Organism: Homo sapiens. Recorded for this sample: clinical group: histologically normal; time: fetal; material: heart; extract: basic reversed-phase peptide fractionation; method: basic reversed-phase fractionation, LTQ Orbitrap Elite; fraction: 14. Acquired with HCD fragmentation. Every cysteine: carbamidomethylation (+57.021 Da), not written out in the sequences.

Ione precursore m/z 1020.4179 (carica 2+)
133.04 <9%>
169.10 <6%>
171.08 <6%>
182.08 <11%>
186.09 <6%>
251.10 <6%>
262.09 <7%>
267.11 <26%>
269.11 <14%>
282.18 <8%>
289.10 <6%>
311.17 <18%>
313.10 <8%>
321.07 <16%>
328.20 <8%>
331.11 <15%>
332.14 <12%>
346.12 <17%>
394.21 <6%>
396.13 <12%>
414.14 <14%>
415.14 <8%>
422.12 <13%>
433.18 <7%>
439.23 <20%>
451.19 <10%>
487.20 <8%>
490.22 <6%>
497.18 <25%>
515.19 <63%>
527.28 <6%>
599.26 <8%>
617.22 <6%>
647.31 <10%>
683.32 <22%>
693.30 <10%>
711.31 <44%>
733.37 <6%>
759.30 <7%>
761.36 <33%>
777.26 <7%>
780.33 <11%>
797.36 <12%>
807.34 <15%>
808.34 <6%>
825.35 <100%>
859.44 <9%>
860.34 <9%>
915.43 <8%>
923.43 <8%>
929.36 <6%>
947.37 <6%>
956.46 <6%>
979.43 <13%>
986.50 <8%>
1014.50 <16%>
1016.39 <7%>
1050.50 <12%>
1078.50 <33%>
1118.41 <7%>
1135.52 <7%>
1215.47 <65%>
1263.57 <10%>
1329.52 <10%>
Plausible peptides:
1. HEM[Oxidation]TPVNPGVGQCCTSSY: 0.99
Modifications: oxidation on M3
Theoretical neutral mass: 2038.8183 Da
Error: +1.4 ppm
Matched intensity: 81%
Bond coverage: 13 of 17
Source protein: Alpha-fetoprotein (AFP, P02771)
Organism: Homo sapiens
Residues the ladder does not order: H1-E2, P5-V6, C14-S16
Peaks accounted for:
133.04 → immonium C(cam)
182.08 → y1+
186.09 → GQ internal
251.10 → y2-H2O+
262.09 → CT internal
267.11 → b2+
269.11 → y2+
289.10 → QC internal
311.17 → PVN internal
321.07 → CC internal
346.12 → GQC internal
396.13 → b3-H2O+
414.14 → b3+
422.12 → CCT internal
439.23 → PGVGQ internal
451.19 → b4-CH4SO+
487.20 → a4+
490.22 → b9++
497.18 → b4-H2O+
515.19 → b4+
599.26 → PGVGQC internal
617.22 → y5+
647.31 → b6-CH4SO+
683.32 → a6+
693.30 → b6-H2O+
711.31 → b6+
761.36 → b7-CH4SO+
777.26 → y6+
797.36 → a7+
807.34 → b7-H2O+
808.34 → b7-NH3+
825.35 → b7+
915.43 → b9-CH4SO+
979.43 → b9+
1014.50 → b10-CH4SO+
1050.50 → a10+
1078.50 → b10+
1118.41 → y10+
1135.52 → b11+
1215.47 → y11+
1263.57 → b12+
1329.52 → y12+